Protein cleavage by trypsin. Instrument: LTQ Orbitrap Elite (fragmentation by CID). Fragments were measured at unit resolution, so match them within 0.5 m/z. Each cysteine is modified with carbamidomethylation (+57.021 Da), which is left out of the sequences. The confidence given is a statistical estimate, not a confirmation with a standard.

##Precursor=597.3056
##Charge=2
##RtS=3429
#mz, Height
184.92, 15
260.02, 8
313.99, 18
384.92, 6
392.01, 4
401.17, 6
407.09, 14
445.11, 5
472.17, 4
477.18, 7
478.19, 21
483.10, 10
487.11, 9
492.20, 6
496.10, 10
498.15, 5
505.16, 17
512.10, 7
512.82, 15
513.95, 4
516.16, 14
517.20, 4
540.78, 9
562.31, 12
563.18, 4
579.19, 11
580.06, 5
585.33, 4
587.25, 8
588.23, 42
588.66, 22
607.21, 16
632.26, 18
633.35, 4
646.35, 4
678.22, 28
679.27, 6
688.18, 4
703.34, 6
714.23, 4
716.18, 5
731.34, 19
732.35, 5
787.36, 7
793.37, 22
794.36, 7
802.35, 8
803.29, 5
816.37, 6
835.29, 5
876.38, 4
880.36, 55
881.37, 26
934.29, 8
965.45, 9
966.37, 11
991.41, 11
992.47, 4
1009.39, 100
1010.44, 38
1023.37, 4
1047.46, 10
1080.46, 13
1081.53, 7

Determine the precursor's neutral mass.
Using (m/z − 1.00728) × 2, the mass is 1192.597 Da.

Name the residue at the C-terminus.
Lysine, written K.

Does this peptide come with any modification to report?
No, none.

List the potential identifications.
LAESDAEAFLK
Match probability: 0.99

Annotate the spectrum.
184.92 → b2
260.02 → y2
313.99 → b3
401.17 → b4
407.09 → y3
478.19 → y4
496.10 → y9-H2O++
498.15 → b5-H2O
505.16 → y9++
516.16 → b5
517.20 → b5 isotope
540.78 → y10++
587.25 → b6
588.23 → p-H2O++
607.21 → y5
678.22 → y6
679.27 → y6 isotope
688.18 → a7
716.18 → b7
787.36 → b8
793.37 → y7
794.36 → y7 isotope
880.36 → y8
881.37 → y8 isotope
934.29 → b9
991.41 → y9-H2O
992.47 → y9-H2O isotope
1009.39 → y9
1010.44 → y9 isotope
1047.46 → b10
1080.46 → y10
1081.53 → y10 isotope

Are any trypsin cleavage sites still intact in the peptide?
None present.

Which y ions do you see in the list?
y2, y3, y4, y5, y6, y7, y8, y9 and y10.

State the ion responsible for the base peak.
At m/z 1009.39 the ion is y9, which denotes the last 9 residues (ESDAEAFLK), charge 1+.